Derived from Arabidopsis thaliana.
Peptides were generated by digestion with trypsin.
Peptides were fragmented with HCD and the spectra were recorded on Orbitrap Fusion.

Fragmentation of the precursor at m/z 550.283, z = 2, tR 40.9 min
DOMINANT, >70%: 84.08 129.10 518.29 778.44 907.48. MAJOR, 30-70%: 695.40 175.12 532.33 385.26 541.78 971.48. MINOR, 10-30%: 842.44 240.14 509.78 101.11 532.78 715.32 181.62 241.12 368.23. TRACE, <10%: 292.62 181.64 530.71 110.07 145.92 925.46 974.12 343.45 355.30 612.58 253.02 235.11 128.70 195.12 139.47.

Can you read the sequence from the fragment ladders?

The precursor, m/z 550.283 with charge state 2+, has neutral mass 1098.551 Da.

y ions in order from the C-terminus, measured from water plus a proton (19.018):
y1 175.12: +156.10 = R
y3 385.26: +210.14 = a gap that could be L/I + P
y4 532.33: +147.07 = F
y5 695.40: +163.07 = Y
y6 842.44: +147.04 = M(+15.99)
y7 971.48: +129.04 = E
MH+ minus the last y ion: 128.08 = K

From the N-terminus, the b series, with one proton (1.007) as its origin:
b(n) 715.32: +714.31 = residues not identified by this step
b(n) 925.46: +210.14 = a gap that could be L/I + P
From the final b ion to the whole peptide (MH+ minus water): 156.09 = R

Partial sequence: KEM[Oxidation]YF<210.14>R.

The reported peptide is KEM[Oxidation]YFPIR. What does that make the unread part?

210.14 Da is PI, whose residues add up to 210.137.
The peptide's calculated mass is 1098.553 Da.

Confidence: confident, 99%
Annotated peaks:
175.12 → y1
385.26 → y3
532.33 → y4
695.40 → y5
842.44 → y6
971.48 → y7
715.32 → b5
925.46 → b7
368.23 → y3-NH3
778.44 → y6-CH4SO
907.48 → y7-CH4SO
240.14 → b2-H2O
241.12 → b2-NH3
101.11 → a1
518.29 → parent-CH4SO(2+)
541.78 → parent-NH3(2+)
84.08 → imm K-NH3